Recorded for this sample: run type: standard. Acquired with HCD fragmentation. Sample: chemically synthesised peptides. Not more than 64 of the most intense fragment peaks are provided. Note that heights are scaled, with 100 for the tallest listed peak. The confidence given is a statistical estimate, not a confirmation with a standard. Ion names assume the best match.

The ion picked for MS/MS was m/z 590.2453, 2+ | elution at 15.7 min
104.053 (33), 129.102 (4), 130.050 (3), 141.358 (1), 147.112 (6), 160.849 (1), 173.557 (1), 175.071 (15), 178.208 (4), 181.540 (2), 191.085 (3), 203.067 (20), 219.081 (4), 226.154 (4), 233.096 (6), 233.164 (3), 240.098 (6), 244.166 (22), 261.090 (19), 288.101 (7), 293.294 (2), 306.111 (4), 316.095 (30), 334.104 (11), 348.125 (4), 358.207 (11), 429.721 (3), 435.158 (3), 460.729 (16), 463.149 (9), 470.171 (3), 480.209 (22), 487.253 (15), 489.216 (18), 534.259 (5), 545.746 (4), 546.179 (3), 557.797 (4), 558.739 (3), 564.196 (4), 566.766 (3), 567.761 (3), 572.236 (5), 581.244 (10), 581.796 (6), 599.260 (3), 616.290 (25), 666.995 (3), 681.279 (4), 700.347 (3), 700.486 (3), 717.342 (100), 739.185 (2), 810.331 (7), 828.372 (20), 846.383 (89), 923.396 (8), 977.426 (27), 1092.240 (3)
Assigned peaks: 147.112 [y1], 244.166 [y2], 358.207 [y3], 487.253 [y4], 616.290 [y5], 717.342 [y6], 846.383 [y7], 977.426 [y8], 489.216 [y8 2+], 203.067 [b2], 334.104 [b3], 463.149 [b4], 564.196 [b5], 129.102 [y1-H2O], 226.154 [y2-H2O], 828.372 [y7-H2O], 480.209 [y8-H2O 2+], 316.095 [b3-H2O], 175.071 [a2], 306.111 [a3], 435.158 [a4], 581.244 [precursor-H2O 2+], 191.085 [internal SM-CO], 219.081 [internal SM], 233.096 [internal ME-CO], 261.090 [internal ME], 348.125 [internal SME], 104.053 [imm. M]
Match: DSMETEENPK [confident]
Molecular formula: C46H74N12O22S
Calculated mass: 1178.4761 Da
Error: -0.1 ppm
Explained intensity: 81%
Backbone bonds with an ion: 8 of 9
Observed mass: 1178.476 Da